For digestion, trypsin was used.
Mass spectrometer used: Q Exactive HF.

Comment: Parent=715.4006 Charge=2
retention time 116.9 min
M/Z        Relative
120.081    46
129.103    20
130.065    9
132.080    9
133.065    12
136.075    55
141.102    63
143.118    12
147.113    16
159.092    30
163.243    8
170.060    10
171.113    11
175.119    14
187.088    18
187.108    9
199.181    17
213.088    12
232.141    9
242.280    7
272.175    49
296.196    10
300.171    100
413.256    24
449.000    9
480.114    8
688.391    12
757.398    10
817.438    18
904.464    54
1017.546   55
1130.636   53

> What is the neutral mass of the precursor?
1428.787 Da, calculated as (m/z − 1.00728) × 2.

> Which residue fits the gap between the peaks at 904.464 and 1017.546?
The residue matching the gap of 113.082 is leucine or isoleucine (L/I), residue mass 113.084.

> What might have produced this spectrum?
LWLISEGEELLK - 0.99

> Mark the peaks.
147.113 y1 | 688.391 y6 | 817.438 y7 | 904.464 y8 | 1017.546 y9 | 1130.636 y10 | 300.171 b2 | 413.256 b3 | 129.103 y1-H2O | 272.175 a2 | 159.092 immonium W

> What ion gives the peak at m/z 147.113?
That's y1 at m/z 147.113, in other words the last residue (K), charge 1+.

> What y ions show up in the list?
y1, y6, y7, y8, y9 and y10.

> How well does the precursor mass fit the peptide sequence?
From the calculated m/z, 715.4005, an error of +0.2 ppm follows.